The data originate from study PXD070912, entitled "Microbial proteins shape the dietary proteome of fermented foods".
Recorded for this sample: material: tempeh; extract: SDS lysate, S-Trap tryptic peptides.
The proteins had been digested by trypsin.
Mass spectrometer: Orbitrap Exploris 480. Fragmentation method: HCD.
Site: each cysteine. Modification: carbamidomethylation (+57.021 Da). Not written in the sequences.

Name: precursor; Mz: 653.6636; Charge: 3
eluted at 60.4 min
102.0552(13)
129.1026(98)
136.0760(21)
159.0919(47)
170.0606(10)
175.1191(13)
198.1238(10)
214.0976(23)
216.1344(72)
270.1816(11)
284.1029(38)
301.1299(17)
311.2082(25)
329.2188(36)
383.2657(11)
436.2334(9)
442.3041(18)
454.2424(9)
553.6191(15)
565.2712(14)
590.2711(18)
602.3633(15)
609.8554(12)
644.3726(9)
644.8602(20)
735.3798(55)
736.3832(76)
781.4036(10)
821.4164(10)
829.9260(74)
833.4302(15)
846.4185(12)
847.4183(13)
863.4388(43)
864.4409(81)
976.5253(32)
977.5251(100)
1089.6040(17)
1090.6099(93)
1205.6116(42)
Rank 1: WNPNNKPFQCAGVALSR (confidence 0.90)
Mods: only the fixed ones
Theoretical neutral mass: 1957.9581 Da
Error: +5.5 ppm
Matched intensity: 24%
Cleavages seen: 6 of 16
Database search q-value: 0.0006
Cleavage: one end was not made by the enzyme
Residues the ladder does not order: W1-N2, N4-K6, P7-Q9, C10-A11, G12-S16
Explained peaks: 159.0919: imm W; 175.1191: y_1; 284.1029: b_2-NH3; 301.1299: b_2; 454.2424: PNNK internal; 553.6191: y_15³⁺; 602.3633: y_6; 781.4036: y_14²⁺; 821.4164: y_15-NH3²⁺; 829.9260: y_15²⁺; 833.4302: y_8; 1205.6116: y_11